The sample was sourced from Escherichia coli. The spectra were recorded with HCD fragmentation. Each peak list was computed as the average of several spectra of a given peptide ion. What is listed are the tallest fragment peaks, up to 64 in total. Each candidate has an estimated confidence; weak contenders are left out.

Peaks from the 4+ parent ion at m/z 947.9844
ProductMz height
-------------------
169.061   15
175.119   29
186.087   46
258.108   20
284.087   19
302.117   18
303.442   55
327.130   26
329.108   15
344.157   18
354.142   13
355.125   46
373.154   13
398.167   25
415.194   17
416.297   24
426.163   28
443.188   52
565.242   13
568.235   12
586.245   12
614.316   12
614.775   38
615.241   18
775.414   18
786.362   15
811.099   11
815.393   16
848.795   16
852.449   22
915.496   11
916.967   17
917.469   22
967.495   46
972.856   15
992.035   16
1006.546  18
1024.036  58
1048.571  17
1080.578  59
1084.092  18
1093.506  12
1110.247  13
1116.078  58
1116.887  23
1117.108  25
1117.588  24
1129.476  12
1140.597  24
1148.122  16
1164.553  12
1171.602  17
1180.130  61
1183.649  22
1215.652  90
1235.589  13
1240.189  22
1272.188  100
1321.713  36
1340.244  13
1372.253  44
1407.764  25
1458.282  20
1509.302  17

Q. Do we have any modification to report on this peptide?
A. Yes, report oxidation on M31 and oxidation on M34.

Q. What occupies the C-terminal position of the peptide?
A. Arginine, symbol R.

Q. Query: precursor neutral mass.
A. 3787.908 Da. Working: subtract the proton mass 1.00728 from the m/z, then multiply by 4.

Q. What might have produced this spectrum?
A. ANDAAGDGTTTATVLAQAIITEGLKAVAAGM(+15.99)NPM(+15.99)DLKR
Confidence: 0.99
Could also be: nothing close

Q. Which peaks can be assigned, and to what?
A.
ion	m/z
b2-NH3	169.061
y1	175.119
b2	186.087
internal DAA	258.108
b3-NH3	284.087
b4-H2O	354.142
b4-NH3	355.125
a5	415.194
y3	416.297
b5-NH3	426.163
b5	443.188
b7	615.241
y6	775.414
y16++	852.449
y17++	916.967
y17++ iso1	917.469
y18++	967.495
y19-CH4SO++	992.035
y19++	1024.036
y20-CH4SO++	1048.571
y20++	1080.578
y9	1093.506
b13-H2O	1129.476
y22-CH4SO++	1148.122
y10	1164.553
y22-NH3++	1171.602
y22++	1180.130
y23-CH4SO++	1183.649
y23++	1215.652
y11	1235.589
y24-CH4SO++	1240.189
y24++	1272.188
y25++	1321.713
y26-CH4SO++	1340.244
y26++	1372.253
y27++	1407.764
y28++	1458.282

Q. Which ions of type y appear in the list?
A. y1, y3, y6, y9, y10, y11, y16, y17, y18, y19, y20, y22, y23, y24, y25, y26, y27 and y28.

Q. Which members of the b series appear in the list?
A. b2, b5 and b7.

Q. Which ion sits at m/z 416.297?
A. The ion observed at m/z 416.297 is y3. It represents the last 3 residues (LKR), charge 1+.